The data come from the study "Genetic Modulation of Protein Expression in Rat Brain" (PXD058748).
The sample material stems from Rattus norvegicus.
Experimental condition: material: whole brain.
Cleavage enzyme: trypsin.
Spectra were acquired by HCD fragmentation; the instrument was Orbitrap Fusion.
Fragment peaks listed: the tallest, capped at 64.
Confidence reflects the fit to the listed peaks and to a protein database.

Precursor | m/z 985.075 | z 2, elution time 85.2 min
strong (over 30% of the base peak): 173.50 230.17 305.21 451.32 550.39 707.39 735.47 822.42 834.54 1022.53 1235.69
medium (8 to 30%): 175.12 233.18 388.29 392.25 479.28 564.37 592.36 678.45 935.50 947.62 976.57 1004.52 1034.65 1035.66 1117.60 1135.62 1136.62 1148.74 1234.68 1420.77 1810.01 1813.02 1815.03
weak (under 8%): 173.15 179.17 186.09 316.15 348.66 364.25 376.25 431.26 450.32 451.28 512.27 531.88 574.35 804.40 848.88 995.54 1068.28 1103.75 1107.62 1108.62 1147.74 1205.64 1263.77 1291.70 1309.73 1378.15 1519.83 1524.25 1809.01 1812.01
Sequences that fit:
1) (tmtpro)-SSLDDLSIVGQVK(tmtpro) 99%
PTMs: a TMTpro tag on the N-terminus and a TMTpro tag on K13
Source protein: Monoacylglycerol lipase ABHD6 (Abhd6, Q5XI64)
Residues: 114-126
Species: Rattus norvegicus
Stretches of unproven order: none
Interpreted peaks: 451.32 -> y1 +K(tmtpro), 550.39 -> y2 +V, 678.45 -> y3 +Q, 735.47 -> y4 +G, 834.54 -> y5 +V, 947.62 -> y6 +I, 1034.65 -> y7 +S, 1147.74 -> y8 +L, 392.25 -> b1 +(tmtpro)-S, 479.28 -> b2 +S, 592.36 -> b3 +L, 707.39 -> b4 +D, 822.42 -> b5 +D, 935.50 -> b6 +L, 1022.53 -> b7 +S, 1135.62 -> b8 +I, 1234.68 -> b9 +V, 1291.70 -> b10 +G, 574.35 -> b3-18, 804.40 -> b5-18, 1004.52 -> b7-18, 1117.60 -> b8-18, 364.25 -> a1, 451.28 -> a2, 564.37 -> a3, 1107.62 -> a8, 976.57 -> precursor-17(2+), 186.09 -> GQ internal, 316.15 -> SLD internal, 305.21 -> cleaved tag, 1035.66 -> y7 isotope, 1108.62 -> a8 isotope, 1136.62 -> b8 isotope